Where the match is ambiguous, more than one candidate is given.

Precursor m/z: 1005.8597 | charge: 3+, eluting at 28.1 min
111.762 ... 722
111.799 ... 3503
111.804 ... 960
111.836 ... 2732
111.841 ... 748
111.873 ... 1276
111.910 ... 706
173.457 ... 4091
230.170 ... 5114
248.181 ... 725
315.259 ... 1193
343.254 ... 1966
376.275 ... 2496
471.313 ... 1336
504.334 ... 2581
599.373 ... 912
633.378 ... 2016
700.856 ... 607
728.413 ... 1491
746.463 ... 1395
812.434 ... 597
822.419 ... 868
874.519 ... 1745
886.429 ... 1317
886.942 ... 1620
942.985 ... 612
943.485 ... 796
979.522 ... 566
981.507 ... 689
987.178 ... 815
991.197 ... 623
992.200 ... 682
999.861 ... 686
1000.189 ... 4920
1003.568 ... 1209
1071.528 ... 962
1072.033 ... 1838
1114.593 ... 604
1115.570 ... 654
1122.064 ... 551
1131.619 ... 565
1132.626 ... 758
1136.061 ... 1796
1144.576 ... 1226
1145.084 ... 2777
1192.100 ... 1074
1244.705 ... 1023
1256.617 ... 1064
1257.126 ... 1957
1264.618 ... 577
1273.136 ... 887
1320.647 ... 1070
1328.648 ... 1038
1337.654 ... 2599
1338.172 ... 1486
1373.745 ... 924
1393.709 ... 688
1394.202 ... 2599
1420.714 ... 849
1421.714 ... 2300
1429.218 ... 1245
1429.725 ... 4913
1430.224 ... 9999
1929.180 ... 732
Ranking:
#1 [+229.1629]-LQQEGSENERIEELQEQLEQK[+229.1629], probability 99%
Mods: a TMT 6/10/11-plex tag on the N-terminus and a TMT 6/10/11-plex tag on K21; Formula: C121[13C]8H213N33[15N]2O47; Precursor mass error: +0.3 ppm; Intensity explained: 51%; Bond coverage: 14 of 20; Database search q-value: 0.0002; Protein: Protein Hook homolog 1 (HOOK1, Q9UJC3); Protein positions: 479-499; Measured neutral mass: 3014.557 Da; Stretches of unproven order: G5-R10, I11-E12
Assignments: y1 at 376.275; y2 at 504.334; y3 at 633.378; y4 at 746.463; y5 at 874.519; y6 at 1003.568; y7 at 1131.619; y8 at 1244.705; y9 at 1373.745; y17²⁺ at 1144.576; y19²⁺ at 1273.136; b1 at 343.254; b2 at 471.313; b3 at 599.373; b4 at 728.413; b10²⁺ at 700.856; b13²⁺ at 886.429; b14²⁺ at 942.985; b16²⁺ at 1071.528; b18²⁺ at 1192.100; b19²⁺ at 1256.617; b20²⁺ at 1320.647; y7-NH3 at 1114.593; y17-NH3²⁺ at 1136.061; y19-NH3²⁺ at 1264.618; y20-NH3²⁺ at 1328.648; a1 at 315.259; precursor-H2O³⁺ at 999.861; precursor-NH3³⁺ at 1000.189; tag ion at 230.170; b14²⁺+i at 943.485; b16²⁺+i at 1072.033; y7+i at 1132.626; y17²⁺+i at 1145.084; b19²⁺+i at 1257.126

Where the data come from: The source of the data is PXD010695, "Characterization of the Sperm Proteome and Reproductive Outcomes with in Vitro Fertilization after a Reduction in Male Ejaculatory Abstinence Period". The sample material stems from Homo sapiens. Recorded for this sample: material: sperm from semen; clinical group: normal. Enzyme: trypsin. Fragment spectra were generated by HCD and measured on Orbitrap Fusion.